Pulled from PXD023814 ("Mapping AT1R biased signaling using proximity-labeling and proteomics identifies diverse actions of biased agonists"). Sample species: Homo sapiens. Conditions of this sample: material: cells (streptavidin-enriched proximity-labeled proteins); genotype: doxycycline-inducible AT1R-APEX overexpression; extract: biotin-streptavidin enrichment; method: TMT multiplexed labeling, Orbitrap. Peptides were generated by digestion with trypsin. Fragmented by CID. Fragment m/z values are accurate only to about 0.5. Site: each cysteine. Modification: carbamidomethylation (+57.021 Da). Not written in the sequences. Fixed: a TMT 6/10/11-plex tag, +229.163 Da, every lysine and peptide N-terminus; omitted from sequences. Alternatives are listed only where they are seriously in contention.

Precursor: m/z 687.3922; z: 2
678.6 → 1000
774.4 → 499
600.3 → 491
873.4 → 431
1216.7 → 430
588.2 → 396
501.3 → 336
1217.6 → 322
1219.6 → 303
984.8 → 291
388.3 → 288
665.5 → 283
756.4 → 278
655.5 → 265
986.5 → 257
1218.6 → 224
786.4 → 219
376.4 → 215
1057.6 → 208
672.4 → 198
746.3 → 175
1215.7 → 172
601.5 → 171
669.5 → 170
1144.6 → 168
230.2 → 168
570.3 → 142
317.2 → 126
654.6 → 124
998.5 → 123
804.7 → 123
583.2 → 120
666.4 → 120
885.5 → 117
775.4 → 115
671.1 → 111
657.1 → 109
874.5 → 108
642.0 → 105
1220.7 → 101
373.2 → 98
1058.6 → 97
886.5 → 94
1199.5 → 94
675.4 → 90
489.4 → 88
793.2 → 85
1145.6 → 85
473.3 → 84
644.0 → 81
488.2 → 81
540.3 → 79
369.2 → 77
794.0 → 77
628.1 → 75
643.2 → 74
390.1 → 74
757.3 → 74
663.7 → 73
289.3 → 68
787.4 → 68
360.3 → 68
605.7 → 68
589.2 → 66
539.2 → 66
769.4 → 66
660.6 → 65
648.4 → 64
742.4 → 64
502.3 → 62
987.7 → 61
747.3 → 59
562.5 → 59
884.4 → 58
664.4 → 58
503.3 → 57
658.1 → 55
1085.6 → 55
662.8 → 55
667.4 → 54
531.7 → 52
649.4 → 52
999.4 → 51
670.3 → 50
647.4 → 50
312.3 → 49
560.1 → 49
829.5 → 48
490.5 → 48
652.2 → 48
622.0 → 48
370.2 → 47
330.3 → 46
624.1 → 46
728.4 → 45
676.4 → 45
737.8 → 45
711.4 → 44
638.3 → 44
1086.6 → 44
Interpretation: SALSWPITGGR (0.99)
Elemental formula: C59[13C]4H101N16[15N]O17 | Matched intensity: 45% | Backbone bonds with an ion: 8 of 10 | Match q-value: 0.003 | Protein match: Lethal(2) giant larvae protein homolog 1 (LLGL1, Q15334) | Location: 426-436 | Taxon: Homo sapiens | Neutral mass: 1372.770 Da | Residues the ladder does not order: P6-I7
Assignments:
- prec-H2O++, 678.6
- b5+, 774.4
- y6+, 600.3
- y8+, 873.4
- b4+, 588.2
- b3+, 501.3
- b2+, 388.3
- b5-H2O+, 756.4
- y9+, 986.5
- y7+, 786.4
- y10+, 1057.6
- b4-H2O+, 570.3
- b1+, 317.2
- y6-NH3+, 583.2
- b5+ M+1, 775.4
- y8+ M+1, 874.5
- y4-NH3+, 373.2
- y10+ M+1, 1058.6
- b10+, 1199.5
- a3+, 473.3
- y4+, 390.1
- b5-H2O+ M+1, 757.3
- y7+ M+1, 787.4
- a2+, 360.3
- b4+ M+1, 589.2
- y7-NH3+, 769.4
- b3+ M+1, 502.3
- y9+ M+1, 987.7
- b8+, 1085.6
- b8+ M+1, 1086.6